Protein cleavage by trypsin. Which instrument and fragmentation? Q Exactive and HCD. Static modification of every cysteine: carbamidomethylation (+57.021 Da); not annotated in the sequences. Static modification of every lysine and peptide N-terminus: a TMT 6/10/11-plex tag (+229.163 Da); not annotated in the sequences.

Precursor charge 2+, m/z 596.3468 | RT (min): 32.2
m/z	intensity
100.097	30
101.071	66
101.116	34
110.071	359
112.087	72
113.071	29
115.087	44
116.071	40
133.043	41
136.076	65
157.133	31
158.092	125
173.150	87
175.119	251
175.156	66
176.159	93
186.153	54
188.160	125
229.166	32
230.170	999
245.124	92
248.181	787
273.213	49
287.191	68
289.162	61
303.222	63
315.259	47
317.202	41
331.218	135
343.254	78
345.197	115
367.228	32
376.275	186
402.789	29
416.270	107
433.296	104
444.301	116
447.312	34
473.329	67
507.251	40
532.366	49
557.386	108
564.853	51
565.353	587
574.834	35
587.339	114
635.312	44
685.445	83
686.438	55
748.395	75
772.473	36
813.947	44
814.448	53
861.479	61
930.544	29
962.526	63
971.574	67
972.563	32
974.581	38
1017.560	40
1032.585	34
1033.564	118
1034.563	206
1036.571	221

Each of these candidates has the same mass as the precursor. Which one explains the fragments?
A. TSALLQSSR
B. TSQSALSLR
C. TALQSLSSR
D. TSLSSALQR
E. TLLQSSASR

Answer: E
Matching b and y ions: 5 for A, 4 for B, 5 for C, 4 for D and 11 for E.

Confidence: near certain, 99%
Fragment assignments: y1 +R at 175.119 | y5 at 507.251 | y6 +Q at 635.312 | y7 +L at 748.395 | y8 +L at 861.479 | b1 +T at 331.218 | b2 +L at 444.301 | b3 +L at 557.386 | b4 +Q at 685.445 | b5 +S at 772.473 | b7 +SA at 930.544 | y1-NH3 at 158.092 | y2-NH3 at 245.124 | a1 at 303.222 | precursor-H2O++ at 587.339 | imm. Q at 101.071 | imm. R-NH3 at 112.087 | tag ion at 230.170